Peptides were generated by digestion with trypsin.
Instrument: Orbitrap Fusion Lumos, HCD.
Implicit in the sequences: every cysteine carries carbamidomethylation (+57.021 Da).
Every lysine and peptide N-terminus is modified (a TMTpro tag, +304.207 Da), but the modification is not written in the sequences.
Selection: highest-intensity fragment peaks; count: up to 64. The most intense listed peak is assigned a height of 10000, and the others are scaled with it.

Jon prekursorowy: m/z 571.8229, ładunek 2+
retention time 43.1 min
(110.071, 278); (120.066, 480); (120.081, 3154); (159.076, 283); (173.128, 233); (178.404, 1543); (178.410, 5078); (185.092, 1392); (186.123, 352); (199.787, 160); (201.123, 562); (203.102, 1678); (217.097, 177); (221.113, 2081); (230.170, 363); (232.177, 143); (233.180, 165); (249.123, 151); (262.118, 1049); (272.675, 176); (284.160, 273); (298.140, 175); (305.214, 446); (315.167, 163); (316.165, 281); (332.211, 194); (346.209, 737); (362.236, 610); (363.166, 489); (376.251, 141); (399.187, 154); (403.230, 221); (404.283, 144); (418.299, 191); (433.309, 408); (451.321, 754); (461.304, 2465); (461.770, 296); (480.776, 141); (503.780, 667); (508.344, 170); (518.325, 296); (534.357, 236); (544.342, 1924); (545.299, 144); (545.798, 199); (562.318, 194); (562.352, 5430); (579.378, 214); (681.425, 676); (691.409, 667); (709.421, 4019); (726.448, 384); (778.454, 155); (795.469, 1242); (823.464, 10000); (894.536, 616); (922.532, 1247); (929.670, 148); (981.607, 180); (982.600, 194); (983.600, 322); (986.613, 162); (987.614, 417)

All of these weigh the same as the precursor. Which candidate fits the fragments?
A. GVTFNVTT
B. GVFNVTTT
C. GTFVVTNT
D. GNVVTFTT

GVTFNVTT, labeled A. Matching the b and y ions to the spectrum gives 8 for A, 5 for B, 3 for C and 4 for D.

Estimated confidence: firm, 99%
Fragment matches: y1 120.066 | y2 221.113 | b1 362.236 | b2 461.304 | b3 562.352 | b4 709.421 | b5 823.464 | b6 922.532 | y2-H2O 203.102 | b3-H2O 544.342 | b4-H2O 691.409 | a2 433.309 | a3 534.357 | a4 681.425 | a5 795.469 | a6 894.536 | int. VT-CO 173.128 | int. VT 201.123 | int. TF 249.123 | int. FN 262.118 | int. NVT 315.167 | int. TFN 363.166 | imm(F) 120.081 | tag ion 305.214